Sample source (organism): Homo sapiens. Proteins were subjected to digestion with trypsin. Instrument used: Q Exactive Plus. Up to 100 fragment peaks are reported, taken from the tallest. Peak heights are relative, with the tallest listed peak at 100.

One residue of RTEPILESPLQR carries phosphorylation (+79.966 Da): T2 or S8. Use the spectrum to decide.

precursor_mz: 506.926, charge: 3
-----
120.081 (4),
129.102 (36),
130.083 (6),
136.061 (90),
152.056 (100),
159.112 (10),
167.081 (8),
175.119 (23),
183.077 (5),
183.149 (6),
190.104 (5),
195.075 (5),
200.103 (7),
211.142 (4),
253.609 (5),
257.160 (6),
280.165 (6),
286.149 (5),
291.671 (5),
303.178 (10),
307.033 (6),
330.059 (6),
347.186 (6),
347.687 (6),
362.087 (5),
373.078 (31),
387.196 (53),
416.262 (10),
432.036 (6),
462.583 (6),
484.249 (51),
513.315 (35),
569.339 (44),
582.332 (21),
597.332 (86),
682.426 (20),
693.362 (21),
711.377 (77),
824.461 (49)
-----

site: S8 | peptide: RTEPILES(ph)PLQR. b3 at 387.196, b4 at 484.249 and b5 at 597.332 will fit S8 but will not fit T2.

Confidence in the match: 0.99
Annotation:
175.119 → y1
183.149 → int. PI-CO
211.142 → int. PI
257.160 → y4^2+
286.149 → y2-NH3
291.671 → y5-H3PO4^2+
303.178 → y2
387.196 → b3
416.262 → y3
484.249 → b4
513.315 → y4
569.339 → a5
582.332 → y5-H3PO4
597.332 → b5
711.377 → y6-H3PO4
824.461 → y7-H3PO4